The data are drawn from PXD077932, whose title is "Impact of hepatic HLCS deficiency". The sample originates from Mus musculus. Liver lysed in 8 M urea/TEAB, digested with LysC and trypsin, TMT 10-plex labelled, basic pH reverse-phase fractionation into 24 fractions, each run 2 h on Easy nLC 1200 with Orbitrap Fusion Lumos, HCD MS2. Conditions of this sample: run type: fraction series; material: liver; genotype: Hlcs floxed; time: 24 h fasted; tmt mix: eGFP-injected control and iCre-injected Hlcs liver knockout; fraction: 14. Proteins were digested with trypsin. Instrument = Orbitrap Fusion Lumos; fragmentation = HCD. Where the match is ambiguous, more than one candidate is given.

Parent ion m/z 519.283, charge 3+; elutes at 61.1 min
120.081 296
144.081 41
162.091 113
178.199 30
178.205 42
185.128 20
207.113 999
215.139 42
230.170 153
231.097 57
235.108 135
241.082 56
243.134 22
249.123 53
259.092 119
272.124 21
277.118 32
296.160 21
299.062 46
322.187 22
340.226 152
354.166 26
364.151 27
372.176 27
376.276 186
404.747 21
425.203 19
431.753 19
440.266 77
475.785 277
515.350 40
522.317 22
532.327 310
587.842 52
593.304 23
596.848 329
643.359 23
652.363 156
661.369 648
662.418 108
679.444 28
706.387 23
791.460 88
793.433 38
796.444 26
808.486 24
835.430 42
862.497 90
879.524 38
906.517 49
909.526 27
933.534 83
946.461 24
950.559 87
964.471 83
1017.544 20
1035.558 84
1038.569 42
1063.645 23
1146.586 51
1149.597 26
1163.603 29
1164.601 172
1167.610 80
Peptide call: SFEEIAAEFRK[TMT6plex] (firm)
Calculated mass: 1554.8245 Da | Explained intensity: 80% | Backbone bonds with an ion: 8 of 10 | Species: Mus musculus
Assigned peaks: 207.113: a2+, 661.369: y9++, 596.848: y8++, 532.327: y7++, 120.081: immonium F, 475.785: y6++, 376.276: y1+, 652.363: y9-H2O++, 230.170: cleaved tag, 340.226: y3++, 235.108: b2+, 259.092: EE internal, 662.418: y3-NH3+, 862.497: y5-NH3+, 791.460: y4-NH3+, 950.559: y6+, 933.534: y6-NH3+, 440.266: y5++, 231.097: EE-CO internal, 241.082: EE-H2O internal, 249.123: FE-CO internal, 587.842: y8-H2O++, 215.139: EI-CO internal, 515.350: y2-NH3+, 879.524: y5+, 277.118: FE internal, 679.444: y3+, 364.151: b3+, 372.176: EEI internal, 354.166: EEI-H2O internal, 808.486: y4+, 1063.645: y7+, 243.134: EI internal, 272.124: AAE internal, 404.747: y4++, 185.128: IA internal, 431.753: y5-NH3++